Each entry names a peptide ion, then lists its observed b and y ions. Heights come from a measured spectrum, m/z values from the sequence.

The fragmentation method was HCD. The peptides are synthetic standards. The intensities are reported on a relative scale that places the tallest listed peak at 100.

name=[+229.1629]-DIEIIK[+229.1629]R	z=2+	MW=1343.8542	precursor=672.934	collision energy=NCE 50
   mass/charge      Intensity     assignment
       175.119             51             y1
       345.197             90             b1
       379.776              2           y4++
       458.281             28             b2
       500.839              1           y6++
       532.377              6             y2
       587.324            100             b3
       645.461              3             y3
       700.408             28             b4
       758.545              7             y4
       813.492              6             b5
       887.588              2             y5
      1000.672              9             y6
//

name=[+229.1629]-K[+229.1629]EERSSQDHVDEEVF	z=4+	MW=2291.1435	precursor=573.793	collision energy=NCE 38
   mass/charge      Intensity     assignment
       166.086             32             y1
       265.155              6             y2
       294.218              1           b1++
       358.739              3           b2++
       435.251              1          b7+++
       473.593            100          b8+++
       519.279             71          b9+++
       544.827              1           b5++
       552.302             14         b10+++
       587.428              1             b1
       588.343              1           b6++
       590.644             97         b11+++
       633.658             40         b12+++
       652.372              2           b7++
       676.673             18         b13+++
       709.886             38           b8++
       716.471              2             b2
       778.415             20           b9++
       827.949              2          b10++
       885.463              4          b11++
       949.984              2          b12++
      1014.505              2          b13++
//

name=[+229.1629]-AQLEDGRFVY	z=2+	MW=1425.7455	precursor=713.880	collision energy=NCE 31
   mass/charge      Intensity     assignment
       182.081             11             y1
       301.207             16             b1
       429.266             24             b2
       500.275             37           b7++
       542.350             14             b3
       573.809             17           b8++
       623.343             44           b9++
       641.341            100             y5
       671.393             28             b4
       756.367             12             y6
       786.419             99             b5
       843.441              9             b6
       885.410              7             y7
       998.494             13             y8
      1126.553             12             y9
//

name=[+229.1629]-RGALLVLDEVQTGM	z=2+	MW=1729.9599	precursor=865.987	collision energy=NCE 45
   mass/charge      Intensity     assignment
       150.058             21             y1
       207.080             19             y2
       308.127              4             y3
       386.271             13             b1
       476.829             10           b7++
       514.330              6             b3
       534.342            100           b8++
       598.864             13           b9++
       627.414             20             b4
       740.498             34             b5
       839.566             22             b6
       952.651              4             b7
      1067.677             48             b8
      1196.720              9             b9
//

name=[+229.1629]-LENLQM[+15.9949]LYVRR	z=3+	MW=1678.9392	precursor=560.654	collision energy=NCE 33
   mass/charge      Intensity     assignment
       175.119             68             y1
       343.254             14             b1
       353.722             14           y5++
       427.239              5           y6++
       430.288              9             y3
       472.297             18             b2
       586.340            100             b3
       593.352             18             y4
       604.832              9           y9++
       699.424             50             b4
       706.436              9             y5
       753.421             23          b10++
       827.482             23             b5
//

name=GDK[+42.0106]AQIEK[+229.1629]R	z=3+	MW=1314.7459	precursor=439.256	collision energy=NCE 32
   mass/charge      Intensity     assignment
       173.056              5             b2
       175.119             12             y1
       266.692             16           y2++
       331.213              9           y3++
       343.161             13             b3
       387.755             13           y4++
       414.198              1             b4
       451.785             38           y5++
       487.303            100           y6++
       532.377              1             y2
       572.356             28           y7++
       629.869              1           y8++
//

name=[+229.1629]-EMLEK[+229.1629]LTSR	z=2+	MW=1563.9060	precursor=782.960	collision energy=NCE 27
   mass/charge      Intensity     assignment
       175.119             79             y1
       262.151             14             y2
       359.213             98             b1
       363.199             16             y3
       417.274             30           y5++
       476.283             27             y4
       490.253             55             b2
       538.337             13           y7++
       545.323             28           b5++
       601.865             36           b6++
       603.337             39             b3
       603.858             62           y8++
       652.388             28           b7++
       695.904             37           b8++
       732.380             81             b4
       833.541             83             y5
       962.583             44             y6
      1075.667             38             y7
      1089.638             24             b5
      1202.722             17             b6
      1206.708             84             y8
      1303.770             15             b7
      1390.802            100             b8
//